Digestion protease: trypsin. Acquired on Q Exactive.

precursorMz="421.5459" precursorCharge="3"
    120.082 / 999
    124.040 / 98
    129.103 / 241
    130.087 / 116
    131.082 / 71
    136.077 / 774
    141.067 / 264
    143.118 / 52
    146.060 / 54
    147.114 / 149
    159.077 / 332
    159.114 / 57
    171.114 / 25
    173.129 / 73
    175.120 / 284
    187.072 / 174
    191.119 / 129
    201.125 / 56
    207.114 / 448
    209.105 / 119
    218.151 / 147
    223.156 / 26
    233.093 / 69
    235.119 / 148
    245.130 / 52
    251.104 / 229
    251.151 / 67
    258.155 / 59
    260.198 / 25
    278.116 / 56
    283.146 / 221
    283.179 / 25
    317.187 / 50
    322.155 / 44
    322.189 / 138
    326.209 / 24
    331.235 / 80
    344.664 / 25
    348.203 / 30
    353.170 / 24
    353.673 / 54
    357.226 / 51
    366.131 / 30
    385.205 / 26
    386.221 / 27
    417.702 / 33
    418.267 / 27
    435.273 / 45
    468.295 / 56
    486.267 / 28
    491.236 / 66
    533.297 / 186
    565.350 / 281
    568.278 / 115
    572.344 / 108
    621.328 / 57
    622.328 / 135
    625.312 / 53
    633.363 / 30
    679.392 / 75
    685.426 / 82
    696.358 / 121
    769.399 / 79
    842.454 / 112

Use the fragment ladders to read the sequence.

The neutral mass is 1261.616 Da for the 3+ precursor at m/z 421.5459.

y ions: C-terminus first, starting mass water plus a proton (19.018):
y1 147.114: +128.096 = K
y2 218.151: +71.037 = A
y3 331.235: +113.084 = L/I
y4 468.295: +137.060 = H
y5 565.350: +97.055 = P
y6 679.392: +114.042 = N
y7 842.454: +163.062 = Y
Intact peptide (MH+) less the final y ion: 420.17 = unidentified residues

Reading, N- to C-terminus: [420.17 Da]YNPHLAK (unresolved stretches are given as masses). Leu and Ile weigh the same, so both are written L.

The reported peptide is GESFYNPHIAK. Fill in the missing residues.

Gap 420.17 -> GESF (420.164)
Calculated mass 1261.609 Da; observed 1261.616 Da.

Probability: 0.99
Assignments:
147.114: y1
218.151: y2
331.235: y3
468.295: y4
565.350: y5
283.179: y5 2+
679.392: y6
842.454: y7
187.072: b2
129.103: y1-H2O
130.087: y1-NH3
201.125: y2-NH3
159.077: a2
223.156: internal-HI-CO
235.119: internal-PH
251.151: internal-HI
278.116: internal-YN
322.189: internal-HIA
348.203: internal-PHI
120.082: F immonium
136.077: Y immonium